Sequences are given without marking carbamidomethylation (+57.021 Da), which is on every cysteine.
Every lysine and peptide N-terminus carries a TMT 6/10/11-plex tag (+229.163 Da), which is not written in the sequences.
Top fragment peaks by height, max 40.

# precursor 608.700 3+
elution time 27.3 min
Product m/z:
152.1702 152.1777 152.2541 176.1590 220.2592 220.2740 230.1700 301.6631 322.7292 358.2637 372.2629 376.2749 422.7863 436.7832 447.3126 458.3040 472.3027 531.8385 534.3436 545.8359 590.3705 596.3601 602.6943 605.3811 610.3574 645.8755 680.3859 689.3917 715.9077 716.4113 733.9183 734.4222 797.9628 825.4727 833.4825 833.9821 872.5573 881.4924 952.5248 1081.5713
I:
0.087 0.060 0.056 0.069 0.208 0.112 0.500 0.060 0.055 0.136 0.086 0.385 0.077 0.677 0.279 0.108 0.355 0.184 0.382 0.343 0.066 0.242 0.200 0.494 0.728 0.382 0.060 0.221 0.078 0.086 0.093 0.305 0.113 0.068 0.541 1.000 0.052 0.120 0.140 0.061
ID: GKVEAFEASAK [very high]
Mods: only the fixed ones | Calculated monoisotopic mass: 1823.0761 Da | Share of listed intensity explained: 66% | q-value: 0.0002 | Neutral mass: 1823.078 Da | Residues the ladder does not order: G1-K2
Explained peaks: 376.2749 (y1); 447.3126 (y2); 534.3436 (y3); 605.3811 (y4); 734.4222 (y5); 881.4924 (y6); 952.5248 (y7); 1081.5713 (y8); 322.7292 (b2²⁺); 372.2629 (b3²⁺); 872.5573 (b4); 436.7832 (b4²⁺); 472.3027 (b5²⁺); 545.8359 (b6²⁺); 610.3574 (b7²⁺); 645.8755 (b8²⁺); 689.3917 (b9²⁺); 358.2637 (y1-H2O); 716.4113 (y5-H2O); 680.3859 (b9-H2O²⁺); 715.9077 (b10-H2O²⁺); 602.6943 (prec-H2O³⁺); 230.1700 (whole tag)

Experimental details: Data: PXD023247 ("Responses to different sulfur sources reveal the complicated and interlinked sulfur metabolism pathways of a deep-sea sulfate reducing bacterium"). Sample organism: Oceanidesulfovibrio marinus. The sample: run type: fraction series; strain: CS1; material: cells. The digestion used trypsin. Fragmentation by HCD; spectra measured on Q Exactive Plus.